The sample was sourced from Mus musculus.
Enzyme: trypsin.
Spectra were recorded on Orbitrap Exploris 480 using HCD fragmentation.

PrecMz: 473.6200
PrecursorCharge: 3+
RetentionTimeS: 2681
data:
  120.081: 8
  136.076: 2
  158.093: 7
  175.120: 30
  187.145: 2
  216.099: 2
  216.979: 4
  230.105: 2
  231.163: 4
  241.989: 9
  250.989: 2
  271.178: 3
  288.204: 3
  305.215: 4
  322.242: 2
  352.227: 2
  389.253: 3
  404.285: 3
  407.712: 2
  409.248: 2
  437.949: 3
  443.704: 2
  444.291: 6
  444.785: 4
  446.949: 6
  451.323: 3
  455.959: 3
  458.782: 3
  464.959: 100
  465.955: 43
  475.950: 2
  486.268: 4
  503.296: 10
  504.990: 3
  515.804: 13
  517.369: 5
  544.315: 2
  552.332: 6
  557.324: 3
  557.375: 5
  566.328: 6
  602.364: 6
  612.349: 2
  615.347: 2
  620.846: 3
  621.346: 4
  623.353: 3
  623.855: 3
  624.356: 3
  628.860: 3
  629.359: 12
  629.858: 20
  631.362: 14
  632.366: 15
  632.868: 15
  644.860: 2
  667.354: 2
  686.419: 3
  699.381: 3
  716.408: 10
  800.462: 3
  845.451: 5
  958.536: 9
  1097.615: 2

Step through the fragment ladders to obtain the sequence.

Precursor m/z = 473.6200, charge = 3+, neutral mass = 1417.838 Da.

Start at 19.018 (water plus a proton) and follow the y series from the C-terminus:
y1 175.120: +156.102 = R
y2 288.204: +113.084 = L/I
y3 389.253: +101.049 = T
y4 503.296: +114.043 = N
y5 602.364: +99.068 = V
y6 716.408: +114.044 = N
y7 845.451: +129.043 = E
y8 958.536: +113.085 = L/I
Remainder from the last y ion to MH+: 460.31 = R with the terminal +304.21

The matching sequence is [TMTpro]-RLENVNTLR, which has a calculated mass of 1417.833 Da. Telling L from I takes more than these masses.

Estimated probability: 99%
What each peak is: 175.120 -> y1 | 515.804 -> b6++ | 503.296 -> y4 | 716.408 -> y6 | 958.536 -> y8 | 158.093 -> y1-NH3 | 566.328 -> b7++ | 602.364 -> y5 | 845.451 -> y7 | 557.375 -> b2-NH3 | 305.215 -> tag ion | 486.268 -> y4-NH3 | 231.163 -> b1++ | 686.419 -> b3-NH3 | 458.782 -> b5++ | 800.462 -> b4-NH3 | 389.253 -> y3 | 557.324 -> b7-H2O++ | 271.178 -> y2-NH3 | 288.204 -> y2 | 699.381 -> y6-NH3 | 352.227 -> b3++ | 409.248 -> b4++